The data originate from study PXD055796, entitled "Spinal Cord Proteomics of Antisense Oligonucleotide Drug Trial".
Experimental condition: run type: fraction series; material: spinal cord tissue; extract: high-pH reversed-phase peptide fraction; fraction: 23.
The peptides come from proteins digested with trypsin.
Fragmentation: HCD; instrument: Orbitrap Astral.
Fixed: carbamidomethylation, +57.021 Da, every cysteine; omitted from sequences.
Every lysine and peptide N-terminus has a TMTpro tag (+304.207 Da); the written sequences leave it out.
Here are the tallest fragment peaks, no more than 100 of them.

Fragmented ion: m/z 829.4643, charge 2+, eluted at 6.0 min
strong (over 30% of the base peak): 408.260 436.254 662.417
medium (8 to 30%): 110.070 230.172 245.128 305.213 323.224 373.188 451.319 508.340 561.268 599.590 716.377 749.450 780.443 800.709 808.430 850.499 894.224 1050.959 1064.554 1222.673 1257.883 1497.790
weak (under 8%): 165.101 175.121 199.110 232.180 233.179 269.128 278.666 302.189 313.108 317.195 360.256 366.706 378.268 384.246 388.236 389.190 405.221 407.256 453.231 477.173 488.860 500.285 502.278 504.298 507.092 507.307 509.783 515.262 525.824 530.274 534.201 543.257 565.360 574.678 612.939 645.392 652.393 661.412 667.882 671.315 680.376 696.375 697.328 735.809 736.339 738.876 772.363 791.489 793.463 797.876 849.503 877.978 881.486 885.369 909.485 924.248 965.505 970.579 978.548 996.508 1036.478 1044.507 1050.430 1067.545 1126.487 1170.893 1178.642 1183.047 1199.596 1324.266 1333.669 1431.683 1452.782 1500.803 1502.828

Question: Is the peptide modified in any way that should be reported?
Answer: Negative.

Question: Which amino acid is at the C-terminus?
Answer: Lysine, K.

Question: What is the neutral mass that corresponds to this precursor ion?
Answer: The value is 1656.914 Da, the product of (m/z − 1.00728) and 2.

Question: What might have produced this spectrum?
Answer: MPFQTSPGGK
Confidence in the match: 99%

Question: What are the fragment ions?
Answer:
305.213	whole tag
373.188	PFQ internal
408.260	a1
436.254	b1
451.319	y1
508.340	y2
561.268	PFQTS internal
565.360	y3
645.392	y4-NH3
652.393	a3
662.417	y4
680.376	b3
749.450	y5
780.443	a4
808.430	b4
850.499	y6
881.486	a5
909.485	b5
978.548	y7
996.508	b6
1222.673	y9